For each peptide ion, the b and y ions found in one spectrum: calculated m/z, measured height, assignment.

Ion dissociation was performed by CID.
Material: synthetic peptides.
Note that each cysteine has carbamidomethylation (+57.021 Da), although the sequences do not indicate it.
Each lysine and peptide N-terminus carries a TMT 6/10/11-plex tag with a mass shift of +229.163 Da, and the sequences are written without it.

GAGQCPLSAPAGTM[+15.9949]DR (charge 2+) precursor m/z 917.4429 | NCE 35
703.339 67 b5
763.340 67 y7
1000.508 67 b8
1071.545 100 b9
1131.546 67 y11

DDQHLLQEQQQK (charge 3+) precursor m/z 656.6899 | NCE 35
316.700 2 y3^2
345.197 7 b1
363.174 68 b4^2
376.276 64 y1
380.729 2 y4^2
419.716 88 b5^2
445.251 2 y5^2
460.224 61 b2
476.258 64 b6^2
504.334 83 y2
509.280 10 y6^2
540.288 100 b7^2
565.822 15 y7^2
588.283 35 b3
604.809 79 b8^2
622.364 8 y8^2
632.393 89 y3
668.838 65 b9^2
690.893 5 y9^2
725.342 58 b4
732.868 77 b10^2
754.923 24 y10^2
760.451 54 y4
796.897 69 b11^2
812.436 3 y11^2
838.426 45 b5
889.494 56 y5
951.510 42 b6
1017.553 32 y6
1079.568 9 b7
1130.637 16 y7
1208.611 8 b8
1243.721 3 y8
1336.669 2 b9

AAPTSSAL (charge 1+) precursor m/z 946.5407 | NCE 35
301.207 22 b1
372.244 66 b2
377.203 1 y4
469.297 3 b3
570.345 21 b4
575.304 35 y6
646.341 33 y7
657.377 33 b5
744.409 73 b6
815.446 100 b7

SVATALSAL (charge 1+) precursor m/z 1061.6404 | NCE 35
317.202 3 b1
416.271 13 b2
487.308 21 b3
588.355 34 b4
659.393 78 b5
772.477 100 b6
859.509 83 b7
930.546 44 b8

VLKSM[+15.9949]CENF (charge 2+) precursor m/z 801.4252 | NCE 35
329.239 15 b1
409.172 3 y3
442.323 11 b2
443.810 9 b4^2
517.328 4 b5^2
569.202 3 y4
597.343 9 b6^2
661.864 47 b7^2
716.238 2 y5
718.886 100 b8^2
886.613 6 b4
1033.648 3 b5
1160.528 8 y7
1273.612 17 y8

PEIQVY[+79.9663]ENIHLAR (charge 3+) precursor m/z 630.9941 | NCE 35
246.156 13 y2
248.653 13 y4^2
305.195 4 y5^2
327.223 2 b1
359.240 35 y3
362.217 8 y6^2
426.738 2 y7^2
456.266 45 b2
496.299 85 y4
548.253 27 y8^2
569.350 66 b3
597.787 48 y9^2
609.383 100 y5
661.816 21 y10^2
697.408 85 b4
718.358 14 y11^2
723.426 33 y6
766.871 45 b10^2
782.880 3 y12^2
796.477 66 b5
823.413 37 b11^2
852.469 29 y7
858.932 41 b12^2
1039.506 11 b6
1095.498 22 y8
1168.549 6 b7
1194.567 7 y9
1282.592 12 b8
1395.676 14 b9

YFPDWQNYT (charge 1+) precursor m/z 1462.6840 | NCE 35
540.302 25 b2
637.355 1 b3
752.382 100 b4
923.389 15 y7
938.461 20 b5
1066.520 31 b6
1070.458 23 y8
1180.562 43 b7
1343.626 68 b8

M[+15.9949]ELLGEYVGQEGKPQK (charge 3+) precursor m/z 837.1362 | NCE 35
376.276 60 y1
377.206 20 b1
508.337 40 y5^2
601.387 100 y3
619.332 40 b3
665.398 40 y8^2
714.932 20 y9^2
796.464 40 y10^2
889.496 40 y12^2
955.011 80 b13^2
1002.580 40 y14^2
1067.566 20 b15^2
1144.709 60 y6
1329.789 20 y8

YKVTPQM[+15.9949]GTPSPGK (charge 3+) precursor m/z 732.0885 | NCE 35
265.679 5 y3^2
375.749 2 b2^2
376.276 5 y1
425.284 5 b3^2
433.297 5 y2
475.807 25 b4^2
530.350 38 y3
574.303 8 y9^2
588.363 27 b6^2
617.382 8 y4
622.829 15 y10^2
661.881 18 b7^2
673.353 2 y11^2
690.391 20 b8^2
714.435 100 y5
740.915 32 b9^2
750.491 2 b2
815.482 5 y6
832.958 15 b11^2
849.560 8 b3
872.504 10 y7
950.608 27 b4
1019.539 12 y8
1175.719 2 b6
1244.651 5 y10
1480.823 2 b9

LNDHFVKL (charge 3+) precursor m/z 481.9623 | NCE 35
355.195 81 b4^2
368.252 5 y4^2
428.729 47 b5^2
436.781 23 y5^2
457.297 7 b2
489.360 93 y2
572.324 51 b3
588.428 100 y3
656.893 12 b7^2
709.383 42 b4
735.497 37 y4

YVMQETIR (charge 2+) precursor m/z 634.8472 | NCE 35
259.650 2 y4^2
288.203 7 y2
323.680 3 y5^2
389.251 64 y3
393.234 53 b1
492.302 50 b2
518.293 11 y4
623.342 47 b3
646.352 10 y5
751.401 43 b4
777.392 46 y6
876.461 77 y7
880.444 100 b5
981.491 52 b6
1094.575 24 b7

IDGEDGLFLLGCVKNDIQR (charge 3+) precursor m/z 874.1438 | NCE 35
303.178 2 y2
343.254 5 b1
416.262 36 y3
458.281 32 b2
501.798 3 y6^2
515.303 2 b3
531.289 3 y4
551.333 1 y7^2
631.348 3 y8^2
644.345 6 b4
645.331 8 y5
659.859 13 y9^2
716.401 10 y10^2
759.372 52 b5
772.943 10 y11^2
816.394 12 b6
846.477 10 y12^2
903.019 3 y13^2
929.478 21 b7
931.530 85 y14^2
988.550 20 b14^2
1002.589 5 y6
1045.571 8 b15^2
1053.564 2 y16^2
1076.546 16 b8
1082.075 67 y17^2
1101.658 4 y7
1103.085 100 b16^2
1139.589 26 y18^2
1159.627 9 b17^2
1189.630 12 b9
1223.656 16 b18^2
1261.688 4 y8
1302.714 9 b10
1318.710 16 y9
1359.736 2 b11
1431.794 5 y10
1519.766 2 b12
1544.878 2 y11
1691.946 1 y12
1862.052 1 y14